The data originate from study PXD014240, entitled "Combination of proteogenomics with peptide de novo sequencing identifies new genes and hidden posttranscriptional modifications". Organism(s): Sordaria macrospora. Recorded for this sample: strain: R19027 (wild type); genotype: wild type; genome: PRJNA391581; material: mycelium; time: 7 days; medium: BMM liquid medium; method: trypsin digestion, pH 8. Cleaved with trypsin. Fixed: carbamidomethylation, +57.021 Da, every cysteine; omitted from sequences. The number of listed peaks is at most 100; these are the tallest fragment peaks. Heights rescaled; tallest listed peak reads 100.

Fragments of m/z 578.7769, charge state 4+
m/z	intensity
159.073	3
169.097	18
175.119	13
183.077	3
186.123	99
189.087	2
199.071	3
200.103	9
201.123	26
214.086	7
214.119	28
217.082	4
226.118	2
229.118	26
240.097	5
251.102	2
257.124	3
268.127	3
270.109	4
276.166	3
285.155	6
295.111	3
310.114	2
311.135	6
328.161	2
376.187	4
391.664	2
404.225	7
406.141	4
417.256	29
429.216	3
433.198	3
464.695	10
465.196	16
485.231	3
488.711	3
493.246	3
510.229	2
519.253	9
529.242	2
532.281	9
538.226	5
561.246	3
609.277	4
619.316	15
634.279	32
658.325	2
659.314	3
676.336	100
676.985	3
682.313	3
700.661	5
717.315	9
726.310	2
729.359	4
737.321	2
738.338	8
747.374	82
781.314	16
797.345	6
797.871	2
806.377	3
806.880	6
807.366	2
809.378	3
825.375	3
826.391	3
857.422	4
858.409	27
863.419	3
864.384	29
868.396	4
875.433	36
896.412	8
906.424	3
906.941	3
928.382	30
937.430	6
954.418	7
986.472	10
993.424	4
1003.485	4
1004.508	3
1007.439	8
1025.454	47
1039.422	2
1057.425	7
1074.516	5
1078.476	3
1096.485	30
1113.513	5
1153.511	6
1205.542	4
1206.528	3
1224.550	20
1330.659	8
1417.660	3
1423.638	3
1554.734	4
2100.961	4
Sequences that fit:
1. NVASESLGHDVEAQQAGSDGGKR - almost certain
Chemical formula: C92H150N32O38
Monoisotopic mass: 2311.0789 Da
Explained intensity: 54%
Backbone bonds with an ion: 13 of 22
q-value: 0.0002
Protein: Uncharacterized protein (SMACR_08461, A0A8S8ZEN4)
Taxon: Sordaria macrospora
Specificity: one end was not made by the enzyme
Order not shown by the fragments: N1-V2, S4-L7, D10-A13, G20-K22
Ion assignments:
175.119 → y1
186.123 → a2
189.087 → internal SE-28
199.071 → internal SE-18
200.103 → internal AQ
201.123 → internal SL
214.119 → b2
217.082 → internal SE
226.118 → y7^3
229.118 → internal VE
257.124 → internal QQ
268.127 → b3-17
285.155 → b3
310.114 → internal GHD
328.161 → internal AQQ
417.256 → y4
429.216 → y9-18^2
493.246 → y10-18^2
532.281 → y5
619.316 → y6
658.325 → y7-18
659.314 → y7-17
676.336 → y7
729.359 → y8-18
747.374 → y8
797.871 → y16-17^2
806.377 → y16^2
857.422 → y9-18
858.409 → y9-17
875.433 → y9
986.472 → y10-17
993.424 → b10-17
1003.485 → y10
1417.660 → y14
1554.734 → y15